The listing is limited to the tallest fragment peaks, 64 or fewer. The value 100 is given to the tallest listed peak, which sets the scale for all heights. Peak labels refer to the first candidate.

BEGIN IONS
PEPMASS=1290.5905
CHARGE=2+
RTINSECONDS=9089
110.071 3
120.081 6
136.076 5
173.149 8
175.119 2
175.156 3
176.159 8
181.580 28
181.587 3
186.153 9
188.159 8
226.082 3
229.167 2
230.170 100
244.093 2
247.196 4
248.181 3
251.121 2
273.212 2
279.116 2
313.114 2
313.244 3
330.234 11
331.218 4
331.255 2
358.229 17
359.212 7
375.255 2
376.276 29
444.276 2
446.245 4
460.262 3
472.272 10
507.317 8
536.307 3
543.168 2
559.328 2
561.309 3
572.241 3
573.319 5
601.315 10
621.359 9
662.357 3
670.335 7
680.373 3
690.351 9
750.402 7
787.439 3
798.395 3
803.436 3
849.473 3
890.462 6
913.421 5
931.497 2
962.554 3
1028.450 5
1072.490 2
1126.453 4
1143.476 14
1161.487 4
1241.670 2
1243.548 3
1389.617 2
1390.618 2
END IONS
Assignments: {"y1+": 376.276, "y2+": 507.317, "y3+": 621.359, "y4+": 750.402, "y5+": 849.473, "y6+": 962.554, "b1+": 358.229, "b2+": 472.272, "b3+": 601.315, "b4-H3PO4+": 670.335, "b5-H3PO4+": 798.395, "b6-H3PO4+": 913.421, "b7-H3PO4+": 1028.450, "b8-H3PO4+": 1143.476, "b10-H3PO4+": 1389.617, "a1+": 330.234, "a2+": 444.276, "a3+": 573.319, "imm. F": 120.081, "tag ion": 230.170, "b10-H3PO4+ iso1": 1390.618}
Proposed sequence: (tmt)-QNES(ph)QDDDVFMLVENMK(tmt), probability 99%
Chemical formula: C100[13C]8H173N24[15N]2O40PS2
Error: -1.0 ppm
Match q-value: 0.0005
Source protein: Myosin J, putative (PF3D7_1229800, A0A144A488)
Protein's organism: Plasmodium falciparum
Residues the ladder does not order: S4-M11

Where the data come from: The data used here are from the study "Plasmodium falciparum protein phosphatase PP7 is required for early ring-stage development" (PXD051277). Sample: Plasmodium falciparum 3D7. Conditions of this sample: strain: 3D7 DiCre PP7-HA:loxP; material: schizonts (saponin-lysed parasite pellet); medium: RPMI 1640 with Albumax II in human erythrocytes; extract: SMOAC phosphopeptide enrichment, basic reversed-phase fractionation; tmt channels: vehicle (DMSO) vs rapamycin-induced PP7 disruption, 5 each; fraction: fraction 4. Digested with trypsin. Run on Orbitrap Eclipse, fragmented with HCD.